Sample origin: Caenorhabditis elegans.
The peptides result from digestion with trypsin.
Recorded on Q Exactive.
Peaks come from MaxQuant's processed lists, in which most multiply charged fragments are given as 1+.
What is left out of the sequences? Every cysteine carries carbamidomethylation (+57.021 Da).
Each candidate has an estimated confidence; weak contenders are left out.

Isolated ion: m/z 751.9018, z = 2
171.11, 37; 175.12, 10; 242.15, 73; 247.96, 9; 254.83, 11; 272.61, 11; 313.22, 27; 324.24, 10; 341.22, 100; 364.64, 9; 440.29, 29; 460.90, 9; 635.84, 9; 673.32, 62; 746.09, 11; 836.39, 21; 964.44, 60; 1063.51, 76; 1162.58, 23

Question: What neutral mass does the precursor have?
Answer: Subtract 1.00728 from the m/z and multiply the result by 2: 1501.789 Da.

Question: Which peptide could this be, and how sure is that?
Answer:
1) VAAVVVQYPNTEGR - secure, 99%

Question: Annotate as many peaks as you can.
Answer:
b2 171.11
y1 175.12
b3 242.15
a4 313.22
b4 341.22
b5 440.29
y6 673.32
y7 836.39
y8 964.44
y9 1063.51
y10 1162.58

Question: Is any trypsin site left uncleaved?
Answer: No.